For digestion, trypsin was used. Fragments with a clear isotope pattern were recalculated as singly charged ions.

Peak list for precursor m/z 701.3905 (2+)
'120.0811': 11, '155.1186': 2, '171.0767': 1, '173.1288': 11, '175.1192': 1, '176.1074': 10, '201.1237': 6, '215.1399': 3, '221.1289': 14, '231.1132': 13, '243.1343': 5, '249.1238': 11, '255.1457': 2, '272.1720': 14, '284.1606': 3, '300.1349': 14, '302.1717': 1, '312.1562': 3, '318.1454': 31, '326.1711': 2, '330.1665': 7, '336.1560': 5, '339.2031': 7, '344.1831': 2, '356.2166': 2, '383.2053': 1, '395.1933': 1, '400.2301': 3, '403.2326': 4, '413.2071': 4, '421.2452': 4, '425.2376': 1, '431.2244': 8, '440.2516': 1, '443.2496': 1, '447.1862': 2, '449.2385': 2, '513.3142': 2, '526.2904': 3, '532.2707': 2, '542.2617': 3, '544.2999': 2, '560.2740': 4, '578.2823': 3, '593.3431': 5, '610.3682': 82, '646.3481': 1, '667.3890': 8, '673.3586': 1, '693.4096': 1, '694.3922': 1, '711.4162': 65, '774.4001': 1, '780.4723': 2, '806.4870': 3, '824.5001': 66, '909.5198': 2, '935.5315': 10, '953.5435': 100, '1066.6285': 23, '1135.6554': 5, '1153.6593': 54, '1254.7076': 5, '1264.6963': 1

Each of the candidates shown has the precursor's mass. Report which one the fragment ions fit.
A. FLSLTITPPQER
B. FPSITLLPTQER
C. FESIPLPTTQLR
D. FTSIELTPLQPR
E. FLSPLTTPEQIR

D
Tally of matched b and y ions: 2 for A, 2 for B, 2 for C, 15 for D and 2 for E.

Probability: 99%
Fragment annotation:
ion	m/z
y1	175.1192
y2	272.1720
y3	400.2301
y4	513.3142
y5	610.3682
y6	711.4162
y7	824.5001
y8	953.5435
y9	1066.6285
y10	1153.6593
y11	1254.7076
b2	249.1238
b3	336.1560
b4	449.2385
b5	578.2823
y2-17	255.1457
y3-17	383.2053
y5-17	593.3431
y6-18	693.4096
y6-17	694.3922
y7-18	806.4870
y8-18	935.5315
y10-18	1135.6554
b2-18	231.1132
b3-18	318.1454
b5-18	560.2740
b6-18	673.3586
b7-18	774.4001
a2	221.1289
a4	421.2452
internal SI-28	173.1288
internal SI	201.1237
internal LT	215.1399
internal IE	243.1343
internal TSI-18	284.1606
internal TSI	302.1717
internal SIE-18	312.1562
internal ELT-18	326.1711
internal SIE	330.1665
internal PLQ	339.2031
internal ELT	344.1831
internal IEL	356.2166
internal TPLQ	440.2516
internal SIEL	443.2496
imm(F)	120.0811